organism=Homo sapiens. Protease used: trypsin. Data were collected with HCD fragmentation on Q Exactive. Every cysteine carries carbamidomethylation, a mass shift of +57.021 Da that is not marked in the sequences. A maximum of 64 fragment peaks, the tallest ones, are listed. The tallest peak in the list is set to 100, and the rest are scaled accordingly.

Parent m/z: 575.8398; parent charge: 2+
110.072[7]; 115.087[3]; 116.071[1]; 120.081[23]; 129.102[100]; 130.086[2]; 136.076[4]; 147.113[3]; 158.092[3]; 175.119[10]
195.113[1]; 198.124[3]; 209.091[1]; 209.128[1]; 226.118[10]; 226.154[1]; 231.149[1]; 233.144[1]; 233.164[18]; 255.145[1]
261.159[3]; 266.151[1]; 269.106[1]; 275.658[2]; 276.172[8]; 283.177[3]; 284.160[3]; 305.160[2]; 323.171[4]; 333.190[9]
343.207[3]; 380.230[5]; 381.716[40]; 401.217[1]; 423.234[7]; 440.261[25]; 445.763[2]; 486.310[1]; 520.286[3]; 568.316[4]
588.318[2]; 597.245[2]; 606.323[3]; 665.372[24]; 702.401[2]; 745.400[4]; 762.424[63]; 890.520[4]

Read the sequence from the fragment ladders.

The neutral mass is 1149.665 Da for the 2+ precursor at m/z 575.8398.

From the C-terminus, the y series, with water plus one proton (19.018) as its origin:
y1 175.119: +156.101 = R
y3 343.207: +168.088 = perhaps A + P (order unknown)
y4 440.261: +97.054 = P
y5 568.316: +128.055 = Q
y6 665.372: +97.056 = P
y7 762.424: +97.052 = P
y8 890.520: +128.096 = K
Subtracting the last y ion from MH+: 260.15 = perhaps F + L/I (order unknown)

Series: b; read from: N-terminus; start: a proton (1.007):
b2 261.159: +260.152 = perhaps F + L/I (order unknown)
b4 486.310: +225.151 = perhaps K + P (order unknown)

Sequence with mass gaps: (260.152 Da)KPPQP(168.088 Da)R.

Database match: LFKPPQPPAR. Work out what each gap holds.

- LF: calculated 260.152, observed 260.152
- PA: calculated 168.090, observed 168.088
Calculated mass 1149.666 Da; observed 1149.665 Da.

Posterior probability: 99%
Explained peaks: [(120.081, "imm. F"), (158.092, "y1-NH3"), (175.119, "y1"), (195.113, "int PP"), (198.124, "int PQ-CO"), (226.118, "int PQ"), (226.154, "int KP"), (233.164, "a2"), (261.159, "b2"), (266.151, "int PPA"), (276.172, "int FK"), (283.177, "b5-H2O++"), (323.171, "int PPQ"), (333.190, "y6++"), (343.207, "y3"), (381.716, "y7++"), (423.234, "y4-NH3"), (440.261, "y4"), (445.763, "y8++"), (486.310, "b4"), (568.316, "y5"), (665.372, "y6"), (745.400, "y7-NH3"), (762.424, "y7"), (890.520, "y8")]